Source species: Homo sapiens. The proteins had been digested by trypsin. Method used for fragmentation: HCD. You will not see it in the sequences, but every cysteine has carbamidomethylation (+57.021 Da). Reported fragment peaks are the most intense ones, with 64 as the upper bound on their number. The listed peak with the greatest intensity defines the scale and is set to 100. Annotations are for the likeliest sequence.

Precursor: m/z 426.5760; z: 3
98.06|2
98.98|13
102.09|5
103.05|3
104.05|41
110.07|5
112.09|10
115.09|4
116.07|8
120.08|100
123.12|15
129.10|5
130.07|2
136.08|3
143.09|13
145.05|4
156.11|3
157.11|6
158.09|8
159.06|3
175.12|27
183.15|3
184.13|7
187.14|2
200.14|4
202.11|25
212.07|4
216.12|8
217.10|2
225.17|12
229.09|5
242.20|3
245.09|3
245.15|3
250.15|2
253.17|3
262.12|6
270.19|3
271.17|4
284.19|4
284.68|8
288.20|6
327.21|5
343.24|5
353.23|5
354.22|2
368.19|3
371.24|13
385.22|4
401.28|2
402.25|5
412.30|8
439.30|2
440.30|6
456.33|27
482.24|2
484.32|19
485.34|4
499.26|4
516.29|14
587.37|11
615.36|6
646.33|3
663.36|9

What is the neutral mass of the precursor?
Taking the proton mass 1.00728 off the m/z and then multiplying by 3 gives 1276.706 Da.

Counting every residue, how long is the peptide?
A total of 10 residues.

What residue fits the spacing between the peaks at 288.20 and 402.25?
Observed 114.05, residue mass 114.04, matched to asparagine (N).

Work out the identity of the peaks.
175.12 → y1 +R
288.20 → y2 +L
402.25 → y3 +N
516.29 → y4 +N
663.36 → y5 +F
270.19 → b2 +RI
371.24 → b3 +T
484.32 → b4 +L
615.36 → b5 +M
157.11 → y1-H2O
158.09 → y1-NH3
271.17 → y2-NH3
385.22 → y3-NH3
499.26 → y4-NH3
646.33 → y5-NH3
253.17 → b2-NH3
353.23 → b3-H2O
354.22 → b3-NH3
242.20 → a2
343.24 → a3
456.33 → a4
587.37 → a5
229.09 → internal-NN
262.12 → internal-FN
104.05 → imm. M
112.09 → imm. R-NH3
120.08 → imm. F

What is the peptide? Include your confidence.
RITLMFNNLR
Conf.: almost certain, 99%

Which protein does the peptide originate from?
Cubilin (CUBN, O60494), residues 2489 to 2498.

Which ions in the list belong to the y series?
y1, y2, y3, y4 and y5.

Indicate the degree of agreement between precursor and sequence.
Calculated m/z 426.5764 implies an error of -1.0 ppm.